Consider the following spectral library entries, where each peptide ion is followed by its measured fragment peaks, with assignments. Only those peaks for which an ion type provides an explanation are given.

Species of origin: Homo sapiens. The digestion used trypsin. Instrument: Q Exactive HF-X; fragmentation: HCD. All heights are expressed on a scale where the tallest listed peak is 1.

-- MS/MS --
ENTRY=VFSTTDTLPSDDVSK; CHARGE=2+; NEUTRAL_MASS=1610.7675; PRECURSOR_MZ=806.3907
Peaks
120.08=0.92 [immonium F]
129.10=0.48 [y1-H2O]
147.11=0.16 [y1]
211.14=0.09 [int. LP]
219.15=0.89 [a2]
234.14=0.13 [y2]
247.14=0.48 [b2]
334.17=0.10 [b3]
747.35=1.00 [y7]
860.43=0.17 [y8]
961.47=0.19 [y9]
1076.50=0.21 [y10]
1177.55=0.20 [y11]
1365.64=0.25 [y13]
Reliability: high

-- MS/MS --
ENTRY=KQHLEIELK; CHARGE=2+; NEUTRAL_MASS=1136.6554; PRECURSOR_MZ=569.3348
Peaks
84.05=0.05 [immonium E-H2O]
84.08=0.61 [immonium K-NH3]
86.10=0.33 [immonium L/I]
101.07=0.09 [immonium Q]
101.11=0.10 [a1]
102.06=0.07 [immonium E]
110.07=0.20 [immonium H]
129.10=1.00 [y1-H2O]
130.09=0.23 [y1-NH3]
147.11=0.49 [y1]
239.15=0.13 [b2-H2O]
240.13=0.16 [b2-NH3]
242.19=0.05 [y2-H2O]
251.15=0.07 [int. HL]
257.16=0.11 [b2]
260.20=0.38 [y2]
371.23=0.05 [y3-H2O]
439.74=0.09 [b7++]
441.26=0.10 [y7++]
496.28=0.12 [b8++]
502.32=0.06 [y4]
560.82=0.08 [precursor-NH3++]
631.36=0.08 [y5]
744.45=0.11 [y6]
878.47=0.15 [b7]
881.51=0.26 [y7]
991.55=0.07 [b8]
1009.56=0.05 [y8]
Reliability: high

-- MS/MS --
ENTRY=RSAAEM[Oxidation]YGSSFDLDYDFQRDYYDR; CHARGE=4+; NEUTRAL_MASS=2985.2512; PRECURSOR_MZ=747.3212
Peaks
277.09=0.16 [int. EM[Oxidation]]
331.65=0.37 [b6++]
386.21=0.34 [b4]
515.26=0.72 [b5]
581.77=0.33 [y8++]
616.27=0.23 [y4]
662.29=1.00 [b6]
720.81=0.49 [y10++]
778.32=0.38 [y11++]
834.86=0.57 [y12++]
882.37=0.18 [b8]
892.38=0.76 [y13++]
965.92=0.42 [y14++]
1009.43=0.44 [y15++]
1052.95=0.37 [y16++]
1081.46=0.39 [y17++]
1163.01=0.18 [y18++]
Reliability: high

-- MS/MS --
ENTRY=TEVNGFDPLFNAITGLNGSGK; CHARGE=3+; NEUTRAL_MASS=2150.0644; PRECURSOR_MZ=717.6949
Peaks
203.10=0.30 [a2]
204.13=0.09 [y2]
231.10=0.56 [b2]
262.12=0.14 [int. FN]
348.19=0.12 [y4]
462.23=0.21 [y5]
632.33=0.47 [y7]
733.38=1.00 [y8]
763.31=0.16 [b7]
846.47=0.42 [y9]
917.49=0.14 [y10]
973.45=0.21 [b9]
1031.53=0.20 [y11]
Reliability: high